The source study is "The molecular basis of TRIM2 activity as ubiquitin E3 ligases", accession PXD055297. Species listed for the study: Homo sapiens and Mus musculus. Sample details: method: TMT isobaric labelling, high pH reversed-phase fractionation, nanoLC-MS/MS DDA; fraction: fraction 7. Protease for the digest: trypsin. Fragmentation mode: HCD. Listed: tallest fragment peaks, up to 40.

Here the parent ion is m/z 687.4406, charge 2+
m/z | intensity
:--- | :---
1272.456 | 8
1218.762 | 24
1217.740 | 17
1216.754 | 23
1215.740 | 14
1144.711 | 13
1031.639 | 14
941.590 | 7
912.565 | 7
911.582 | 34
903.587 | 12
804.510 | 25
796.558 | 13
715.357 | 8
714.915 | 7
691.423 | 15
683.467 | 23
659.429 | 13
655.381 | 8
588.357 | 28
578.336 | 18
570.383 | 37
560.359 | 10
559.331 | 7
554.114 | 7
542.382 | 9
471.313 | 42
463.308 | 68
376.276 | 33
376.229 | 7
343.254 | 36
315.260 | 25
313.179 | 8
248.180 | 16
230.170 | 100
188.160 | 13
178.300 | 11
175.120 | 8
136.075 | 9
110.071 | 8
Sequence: [TMT6plex]-LQVLIDSK[TMT6plex], probability 99%
Elemental formula: C57[13C]8H114N12[15N]2O17
Monoisotopic mass: 1372.8695 Da
Mass error: -2.1 ppm
Taxon: Mus musculus
Identified fragments: 230.170 whole tag; 463.308 y2; 471.313 b2; 570.383 b3; 343.254 b1; 911.582 b6; 376.276 y1; 315.260 a1; 804.510 y5; 683.467 b4; 578.336 y3; 691.423 y4; 1031.639 y7; 796.558 b5; 903.587 y6; 542.382 a3